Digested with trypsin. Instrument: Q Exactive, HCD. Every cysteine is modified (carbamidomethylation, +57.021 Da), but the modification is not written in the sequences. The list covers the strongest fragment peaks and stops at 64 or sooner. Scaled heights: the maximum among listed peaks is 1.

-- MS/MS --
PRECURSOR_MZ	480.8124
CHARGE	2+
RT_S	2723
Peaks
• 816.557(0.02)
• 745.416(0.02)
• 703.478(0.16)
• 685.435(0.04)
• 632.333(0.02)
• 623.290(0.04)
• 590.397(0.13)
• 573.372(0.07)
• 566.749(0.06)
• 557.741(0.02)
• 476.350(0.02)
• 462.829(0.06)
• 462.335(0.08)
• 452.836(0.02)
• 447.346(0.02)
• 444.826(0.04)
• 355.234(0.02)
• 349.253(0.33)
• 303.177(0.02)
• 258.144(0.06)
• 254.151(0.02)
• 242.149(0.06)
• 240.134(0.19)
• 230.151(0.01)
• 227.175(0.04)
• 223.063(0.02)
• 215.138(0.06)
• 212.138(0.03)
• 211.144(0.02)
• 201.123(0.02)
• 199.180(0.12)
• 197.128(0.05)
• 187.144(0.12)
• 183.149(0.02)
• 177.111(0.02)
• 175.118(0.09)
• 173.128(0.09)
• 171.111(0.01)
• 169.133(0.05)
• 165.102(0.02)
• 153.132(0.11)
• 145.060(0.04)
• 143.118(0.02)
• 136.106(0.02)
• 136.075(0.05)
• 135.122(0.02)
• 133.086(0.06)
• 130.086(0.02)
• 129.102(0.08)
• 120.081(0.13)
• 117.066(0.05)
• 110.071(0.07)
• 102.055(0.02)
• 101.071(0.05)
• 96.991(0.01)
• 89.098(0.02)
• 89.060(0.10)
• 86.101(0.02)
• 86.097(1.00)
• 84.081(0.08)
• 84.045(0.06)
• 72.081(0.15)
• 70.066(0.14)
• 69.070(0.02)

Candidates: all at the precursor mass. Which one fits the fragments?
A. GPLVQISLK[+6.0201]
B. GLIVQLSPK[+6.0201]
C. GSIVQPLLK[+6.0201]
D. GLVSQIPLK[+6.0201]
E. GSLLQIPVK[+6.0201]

Answer: E, GSLLQIPVK[+6.0201]. A count of matched b and y ions gives 1 for A, 2 for B, 6 for C, 3 for D and 8 for E.

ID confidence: secure
Annotated peaks: 153.132 -> y1+, 349.253 -> y3+, 462.335 -> y4+, 590.397 -> y5+, 703.478 -> y6+, 816.557 -> y7+, 145.060 -> b2+, 258.144 -> b3+, 135.122 -> y1-H2O+, 136.106 -> y1-NH3+, 573.372 -> y5-NH3+, 240.134 -> b3-H2O+, 117.066 -> a2+, 230.151 -> a3+, 169.133 -> internal-PV-CO, 173.128 -> internal-SL-CO, 183.149 -> internal-IP-CO, 197.128 -> internal-PV, 199.180 -> internal-LL-CO, 201.123 -> internal-SL, 211.144 -> internal-IP, 227.175 -> internal-LL, 242.149 -> internal-LQ, 355.234 -> internal-LLQ, 70.066 -> imm. P, 72.081 -> imm. V, 84.045 -> imm. Q-NH3, 86.097 -> imm. L/I, 101.071 -> imm. Q